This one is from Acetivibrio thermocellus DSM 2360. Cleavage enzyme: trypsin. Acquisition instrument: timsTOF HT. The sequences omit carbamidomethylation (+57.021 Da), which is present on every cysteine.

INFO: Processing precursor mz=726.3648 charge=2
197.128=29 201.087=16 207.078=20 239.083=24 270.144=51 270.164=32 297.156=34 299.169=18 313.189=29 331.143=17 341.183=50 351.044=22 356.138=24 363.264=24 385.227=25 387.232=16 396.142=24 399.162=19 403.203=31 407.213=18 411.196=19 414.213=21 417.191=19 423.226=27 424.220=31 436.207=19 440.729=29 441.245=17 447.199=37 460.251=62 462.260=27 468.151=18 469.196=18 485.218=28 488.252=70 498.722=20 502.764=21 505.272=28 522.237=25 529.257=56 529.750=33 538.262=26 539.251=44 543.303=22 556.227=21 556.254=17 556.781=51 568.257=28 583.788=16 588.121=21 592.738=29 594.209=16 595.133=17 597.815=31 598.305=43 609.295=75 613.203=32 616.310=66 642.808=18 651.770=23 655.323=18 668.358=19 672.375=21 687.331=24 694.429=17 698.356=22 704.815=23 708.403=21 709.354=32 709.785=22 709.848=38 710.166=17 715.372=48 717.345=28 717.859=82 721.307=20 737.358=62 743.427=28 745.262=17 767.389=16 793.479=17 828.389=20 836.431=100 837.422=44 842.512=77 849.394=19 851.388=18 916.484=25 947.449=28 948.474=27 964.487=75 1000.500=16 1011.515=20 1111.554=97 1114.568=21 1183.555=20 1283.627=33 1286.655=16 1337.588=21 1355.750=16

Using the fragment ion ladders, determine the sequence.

Given a precursor m/z of 726.3648 and a charge of 2+, the neutral mass equals 1450.715 Da.

Take water plus a proton (19.018) as the start and read the y series from the C-terminus:
y? 424.220: +405.202 = a stretch of undetermined residues
y? 538.262: +114.042 = N
y? 609.295: +71.033 = A
y? 737.358: +128.063 = Q
y? 836.431: +99.073 = V
y? 964.487: +128.056 = Q
y? 1111.554: +147.067 = F
y? 1283.627: +172.073 = maybe A + T; order not shown
Whole peptide (MH+) minus the last y ion: 168.10 = maybe A + P; order not shown

b ions, from the N-terminus, starting at a proton (1.007):
b? 270.144: +269.137 = a stretch of undetermined residues
b? 341.183: +71.039 = A
b? 488.252: +147.069 = F
b? 616.310: +128.058 = Q
b? 715.372: +99.062 = V

Joining the ladders at b 270.144 and y 1283.627: 101.04 = T

The steps fix [gap 168.10]TAFQVQAN[gap 405.202], where a mass stands for residues that they leave open.

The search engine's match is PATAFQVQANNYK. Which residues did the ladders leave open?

168.10 = PA (calculated 168.090)
405.202 = NYK (calculated 405.201)
The whole peptide comes to 1450.720 Da, against 1450.715 measured.

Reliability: almost certain
Labelled peaks: 424.220 is y3 | 538.262 is y4 | 609.295 is y5 | 737.358 is y6 | 836.431 is y7 | 964.487 is y8 | 1111.554 is y9 | 1283.627 is y11 | 270.144 is b3 | 341.183 is b4 | 488.252 is b5 | 616.310 is b6 | 715.372 is b7 | 947.449 is y8-NH3 | 598.305 is b6-H2O | 698.356 is b7-NH3 | 313.189 is a4 | 717.859 is prec-NH3²⁺ | 299.169 is internal-VQA